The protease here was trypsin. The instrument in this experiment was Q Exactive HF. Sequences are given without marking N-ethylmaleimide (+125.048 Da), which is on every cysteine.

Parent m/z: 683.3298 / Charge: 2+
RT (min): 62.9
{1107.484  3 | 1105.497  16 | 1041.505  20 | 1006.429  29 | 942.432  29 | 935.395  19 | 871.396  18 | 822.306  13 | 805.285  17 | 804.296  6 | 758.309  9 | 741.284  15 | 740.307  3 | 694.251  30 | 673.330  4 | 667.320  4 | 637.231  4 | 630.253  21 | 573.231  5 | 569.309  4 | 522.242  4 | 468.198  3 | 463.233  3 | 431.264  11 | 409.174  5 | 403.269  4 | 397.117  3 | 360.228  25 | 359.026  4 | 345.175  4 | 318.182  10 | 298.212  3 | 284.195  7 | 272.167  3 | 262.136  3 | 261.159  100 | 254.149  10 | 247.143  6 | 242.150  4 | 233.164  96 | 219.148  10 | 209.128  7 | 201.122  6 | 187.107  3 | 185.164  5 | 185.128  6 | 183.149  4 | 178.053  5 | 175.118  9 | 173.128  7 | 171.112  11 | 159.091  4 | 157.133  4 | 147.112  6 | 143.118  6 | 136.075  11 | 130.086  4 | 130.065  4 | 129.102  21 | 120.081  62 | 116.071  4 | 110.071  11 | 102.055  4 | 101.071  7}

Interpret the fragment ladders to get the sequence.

Precursor record: m/z 683.3298 | charge 2+ | neutral mass 1364.645 Da.

y series, C-terminal residue first, counted from water plus a proton (19.018):
y1 147.112: +128.094 = K
y2 262.136: +115.024 = D
y3 409.174: +147.038 = M(+15.99)
y4 637.231: +228.057 = C(+125.05)
y5 694.251: +57.020 = G
y6 822.306: +128.055 = Q
y7 935.395: +113.089 = L/I
y8 1006.429: +71.034 = A
y9 1105.497: +99.068 = V
Gap between the last y ion and the whole peptide (MH+): 260.16 = tentatively F + L/I, order unknown

b ladder as read from the N-terminus, with a proton (1.007) as the base:
b2 261.159: +260.152 = tentatively F + L/I, order unknown
b3 360.228: +99.069 = V
b4 431.264: +71.036 = A

The steps fix (260.152 Da)VALQGCM[+15.9949]DK, where a mass stands for residues that they leave open. L is written for L/I.

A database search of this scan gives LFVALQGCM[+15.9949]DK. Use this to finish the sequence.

- LF: calculated 260.152, observed 260.152
Peptide mass: 1364.647 Da (calculated).

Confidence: 0.99
Annotation: imm. Q (101.071), imm. F (120.081), y1-H2O+ (129.102), y1-NH3+ (130.086), int. VA-CO (143.118), y1+ (147.112), int. AL-CO (157.133), int. VA (171.112), int. AL (185.128), int. FV-CO (219.148), a2+ (233.164), int. LQ (242.150), int. FV (247.143), b2+ (261.159), y2+ (262.136), int. VAL (284.195), int. FVA (318.182), y3-CH4SO+ (345.175), b3+ (360.228), a4+ (403.269), y3+ (409.174), b4+ (431.264), y7++ (468.198), y4-CH4SO+ (573.231), y5-CH4SO+ (630.253), y4+ (637.231), y5+ (694.251), y6-CH4SO+ (758.309), y6-H2O+ (804.296), y6-NH3+ (805.285), y6+ (822.306), y7-CH4SO+ (871.396), y7+ (935.395), y8-CH4SO+ (942.432), y8+ (1006.429), y9-CH4SO+ (1041.505), y9+ (1105.497)